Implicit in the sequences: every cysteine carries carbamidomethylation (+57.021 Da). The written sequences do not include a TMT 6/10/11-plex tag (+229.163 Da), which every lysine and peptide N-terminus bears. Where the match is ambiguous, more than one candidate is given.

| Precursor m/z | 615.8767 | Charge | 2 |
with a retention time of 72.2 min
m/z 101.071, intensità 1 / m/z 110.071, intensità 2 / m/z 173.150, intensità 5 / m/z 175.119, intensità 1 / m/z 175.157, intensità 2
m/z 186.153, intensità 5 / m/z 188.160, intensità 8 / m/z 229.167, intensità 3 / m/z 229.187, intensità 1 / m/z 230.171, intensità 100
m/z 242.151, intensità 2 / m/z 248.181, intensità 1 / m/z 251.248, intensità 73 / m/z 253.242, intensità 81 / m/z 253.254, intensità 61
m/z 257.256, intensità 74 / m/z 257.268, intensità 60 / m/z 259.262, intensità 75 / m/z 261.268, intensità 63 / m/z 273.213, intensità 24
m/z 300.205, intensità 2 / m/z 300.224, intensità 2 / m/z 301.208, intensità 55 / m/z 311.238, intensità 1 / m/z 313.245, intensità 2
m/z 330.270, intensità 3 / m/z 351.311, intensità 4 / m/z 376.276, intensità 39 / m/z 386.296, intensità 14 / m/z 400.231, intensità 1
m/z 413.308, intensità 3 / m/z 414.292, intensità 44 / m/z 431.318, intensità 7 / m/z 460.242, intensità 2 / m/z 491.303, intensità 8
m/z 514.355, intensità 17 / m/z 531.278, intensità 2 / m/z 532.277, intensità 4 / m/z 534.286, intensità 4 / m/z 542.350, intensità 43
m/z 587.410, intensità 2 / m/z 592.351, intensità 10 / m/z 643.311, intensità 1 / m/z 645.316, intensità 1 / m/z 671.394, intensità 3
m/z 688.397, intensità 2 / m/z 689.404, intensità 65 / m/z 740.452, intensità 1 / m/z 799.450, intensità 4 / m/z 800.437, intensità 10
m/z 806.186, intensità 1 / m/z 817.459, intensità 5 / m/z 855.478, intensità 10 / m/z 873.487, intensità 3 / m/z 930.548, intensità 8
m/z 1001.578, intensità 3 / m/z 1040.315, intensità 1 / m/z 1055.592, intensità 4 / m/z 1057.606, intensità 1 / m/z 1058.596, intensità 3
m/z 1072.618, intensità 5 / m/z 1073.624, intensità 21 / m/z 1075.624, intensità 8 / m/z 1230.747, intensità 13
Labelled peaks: y1 +K = 376.276, y2 +D = 491.303, y3 +T = 592.351, y4 +P = 689.404, y5 +Q = 817.459, y6 +L = 930.548, b1 +A = 301.208, b2 +L = 414.292, b3 +Q = 542.350, b5 +PT = 740.452, b6 +D = 855.478, y4-H2O = 671.394, y5-H2O = 799.450, y5-NH3 = 800.437, y5-H2O++ = 400.231, a1 = 273.213, a2 = 386.296, a3 = 514.355, precursor = 1230.747, imm. Q = 101.071, intact tag = 230.171
Sequences that fit:
* ALQPTDK (very strong, 99%)
Elemental formula: C49[13C]8H97N11[15N]2O16; Precursor error: +0.3 ppm; Bond coverage: 6 of 6; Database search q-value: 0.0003; Organism: Mytilus galloprovincialis; Measured neutral mass: 1229.739 Da

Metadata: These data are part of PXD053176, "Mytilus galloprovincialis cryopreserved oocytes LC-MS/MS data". Species sampled: Mytilus galloprovincialis. Sample details: material: oocytes; multiplexed conditions: seawater control, DMSO 1.5 M, ethylene glycol 1.5 M, each cryoprotectant with flash freezing or monitored slow freezing; fraction: 4. Proteins were cut into peptides with trypsin. The measurements were made on LTQ Orbitrap Elite.